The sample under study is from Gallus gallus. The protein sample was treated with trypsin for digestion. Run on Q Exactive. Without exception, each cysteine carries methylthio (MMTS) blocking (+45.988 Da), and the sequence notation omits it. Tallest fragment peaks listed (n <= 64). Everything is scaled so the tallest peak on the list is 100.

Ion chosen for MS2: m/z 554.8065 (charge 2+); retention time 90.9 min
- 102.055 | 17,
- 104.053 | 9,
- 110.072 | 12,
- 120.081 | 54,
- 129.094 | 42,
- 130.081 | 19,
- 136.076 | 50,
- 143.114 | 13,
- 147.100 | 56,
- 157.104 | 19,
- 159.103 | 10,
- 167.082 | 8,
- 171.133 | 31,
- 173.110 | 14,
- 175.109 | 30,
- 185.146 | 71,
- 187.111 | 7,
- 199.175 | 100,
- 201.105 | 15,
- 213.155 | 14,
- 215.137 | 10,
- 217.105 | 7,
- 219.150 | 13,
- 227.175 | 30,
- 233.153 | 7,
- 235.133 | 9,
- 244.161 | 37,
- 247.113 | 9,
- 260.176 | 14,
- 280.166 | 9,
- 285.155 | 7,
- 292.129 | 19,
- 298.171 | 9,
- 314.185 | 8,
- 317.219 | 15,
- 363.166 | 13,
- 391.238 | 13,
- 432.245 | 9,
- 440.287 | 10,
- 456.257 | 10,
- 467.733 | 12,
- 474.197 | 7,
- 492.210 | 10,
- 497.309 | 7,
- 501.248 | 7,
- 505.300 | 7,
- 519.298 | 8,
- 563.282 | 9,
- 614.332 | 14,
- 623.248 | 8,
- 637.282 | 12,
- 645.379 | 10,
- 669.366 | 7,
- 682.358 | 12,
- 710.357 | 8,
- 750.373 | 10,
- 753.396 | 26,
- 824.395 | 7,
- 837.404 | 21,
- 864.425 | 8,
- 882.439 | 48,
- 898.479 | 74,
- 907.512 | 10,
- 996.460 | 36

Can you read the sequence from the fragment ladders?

The precursor ion (m/z 554.8065, charge 2+) has a neutral mass of 1107.598 Da.

From a start of water plus a proton (19.018), the y ions read from the C-terminal end:
y? 391.238: +372.220 = unidentified residues
y? 519.298: +128.060 = Q
y? 682.358: +163.060 = Y
y? 753.396: +71.038 = A
y? 882.439: +129.043 = E
From the final y ion to the full peptide (MH+): 226.17 = a gap consistent with L/I + L/I

Sequence with mass gaps: [226.17 Da]EAYQ[372.220 Da].

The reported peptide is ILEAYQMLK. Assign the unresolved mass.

Gap 226.17 -> IL (226.168)
Gap 372.220 -> MLK (372.220)
The whole peptide comes to 1107.600 Da, against 1107.598 measured.

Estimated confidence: almost certain
Peak labels:
102.06,E immonium
104.05,M immonium
136.08,Y immonium
227.18,b2
391.24,y3
519.30,y4
682.36,y5
753.40,y6
864.43,y7-H2O
882.44,y7
Further peaks fit a co-eluting peptide: IGDNFMDGLK/2 at m/z 555.27, with y3 317.22, y4 432.25, y5 563.28, y6 710.36, y7 824.40